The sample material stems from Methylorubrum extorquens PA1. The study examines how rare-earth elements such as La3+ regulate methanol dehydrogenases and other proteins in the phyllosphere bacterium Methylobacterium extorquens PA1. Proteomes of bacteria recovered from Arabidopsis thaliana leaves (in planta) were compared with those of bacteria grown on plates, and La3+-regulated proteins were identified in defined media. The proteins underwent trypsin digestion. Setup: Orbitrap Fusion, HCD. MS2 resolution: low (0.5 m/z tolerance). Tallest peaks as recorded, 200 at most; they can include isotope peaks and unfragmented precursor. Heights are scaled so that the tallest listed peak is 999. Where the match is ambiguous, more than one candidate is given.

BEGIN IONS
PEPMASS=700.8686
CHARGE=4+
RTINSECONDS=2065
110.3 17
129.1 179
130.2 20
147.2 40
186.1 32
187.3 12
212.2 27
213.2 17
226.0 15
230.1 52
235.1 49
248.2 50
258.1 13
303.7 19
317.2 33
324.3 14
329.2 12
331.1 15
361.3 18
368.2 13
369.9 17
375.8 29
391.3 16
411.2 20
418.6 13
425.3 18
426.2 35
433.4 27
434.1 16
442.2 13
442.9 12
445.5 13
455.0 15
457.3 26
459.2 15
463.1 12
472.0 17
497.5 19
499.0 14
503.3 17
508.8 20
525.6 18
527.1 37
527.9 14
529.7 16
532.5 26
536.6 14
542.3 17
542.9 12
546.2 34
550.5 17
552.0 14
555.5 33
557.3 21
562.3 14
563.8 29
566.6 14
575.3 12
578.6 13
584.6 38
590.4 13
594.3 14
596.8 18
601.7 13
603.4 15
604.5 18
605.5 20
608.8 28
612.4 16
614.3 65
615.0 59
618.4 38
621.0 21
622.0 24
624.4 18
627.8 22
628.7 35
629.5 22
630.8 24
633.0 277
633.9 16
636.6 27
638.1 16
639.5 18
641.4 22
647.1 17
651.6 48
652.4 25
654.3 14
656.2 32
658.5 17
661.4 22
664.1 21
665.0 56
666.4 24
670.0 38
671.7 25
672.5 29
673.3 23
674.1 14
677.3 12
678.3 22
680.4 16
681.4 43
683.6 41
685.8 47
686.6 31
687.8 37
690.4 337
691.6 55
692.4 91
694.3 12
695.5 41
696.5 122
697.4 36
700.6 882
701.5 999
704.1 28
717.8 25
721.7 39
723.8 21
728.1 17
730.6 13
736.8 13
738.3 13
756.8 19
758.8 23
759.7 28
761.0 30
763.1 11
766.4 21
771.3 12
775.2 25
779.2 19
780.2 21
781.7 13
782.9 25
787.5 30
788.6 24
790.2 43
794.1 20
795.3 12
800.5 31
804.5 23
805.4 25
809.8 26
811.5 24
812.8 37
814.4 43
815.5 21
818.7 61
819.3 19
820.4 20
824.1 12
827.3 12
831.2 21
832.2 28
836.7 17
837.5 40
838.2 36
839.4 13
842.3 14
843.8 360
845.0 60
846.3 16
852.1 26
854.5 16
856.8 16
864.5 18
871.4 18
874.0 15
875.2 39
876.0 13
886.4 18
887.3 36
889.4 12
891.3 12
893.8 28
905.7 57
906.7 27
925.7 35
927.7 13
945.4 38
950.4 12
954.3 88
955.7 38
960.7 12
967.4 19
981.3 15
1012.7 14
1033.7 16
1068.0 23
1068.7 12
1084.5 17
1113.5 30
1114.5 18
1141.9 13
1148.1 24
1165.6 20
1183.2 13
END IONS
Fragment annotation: -
Candidate sequences: unassigned
Neutral mass: 2799.445 Da